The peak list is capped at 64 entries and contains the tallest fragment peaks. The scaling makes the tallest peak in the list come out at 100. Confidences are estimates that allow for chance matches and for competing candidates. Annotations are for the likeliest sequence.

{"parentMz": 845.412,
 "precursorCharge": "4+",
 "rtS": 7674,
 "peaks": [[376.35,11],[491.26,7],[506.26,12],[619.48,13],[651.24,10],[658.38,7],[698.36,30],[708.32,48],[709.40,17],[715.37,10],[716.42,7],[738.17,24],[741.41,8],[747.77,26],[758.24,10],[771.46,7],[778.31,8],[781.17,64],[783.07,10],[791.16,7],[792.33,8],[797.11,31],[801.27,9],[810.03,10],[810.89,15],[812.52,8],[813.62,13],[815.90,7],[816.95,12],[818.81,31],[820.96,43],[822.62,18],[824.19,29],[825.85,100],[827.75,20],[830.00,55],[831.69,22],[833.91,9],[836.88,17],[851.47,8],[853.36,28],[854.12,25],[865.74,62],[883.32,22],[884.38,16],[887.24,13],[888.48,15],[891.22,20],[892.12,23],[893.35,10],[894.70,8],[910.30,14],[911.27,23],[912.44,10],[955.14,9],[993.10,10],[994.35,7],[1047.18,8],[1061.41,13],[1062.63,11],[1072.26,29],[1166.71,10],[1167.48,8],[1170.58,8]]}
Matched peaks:
y4	491.26
y5	651.24
y6	708.32
y7	820.96
y8	892.12
y15²⁺	825.85
y18²⁺	993.10
y19²⁺	1061.41
y21²⁺	1166.71
b5	758.24
b6	887.24
b7	1047.18
b12²⁺	797.11
b13²⁺	865.74
b19²⁺	1170.58
b20³⁺	830.00
y6 isotope	709.40
Assignment: [TMT6plex]-QLEGTEC[Carbamidomethyl]PLHVVHPPTGEEFALGC[Carbamidomethyl]GVC[Carbamidomethyl]R
Probability: 0.99
Runners-up: none found
Theoretical neutral mass: 3377.6158 Da
Explained intensity: 39%
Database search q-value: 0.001
Taxon: Homo sapiens
Observed mass: 3377.619 Da

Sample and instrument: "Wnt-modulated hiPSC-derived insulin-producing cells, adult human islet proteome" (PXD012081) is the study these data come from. Sample organism: Homo sapiens. Recorded for this sample: run type: fraction series; material: hiPSC-derived pancreatic endocrine cells and adult pancreatic islets (mixed in TMT pool); extract: basic pH reversed-phase peptide fraction. Digestion protease: trypsin. The instrument in this experiment was Orbitrap Fusion; ions were fragmented by CID. MS2 resolution: low (0.5 m/z tolerance).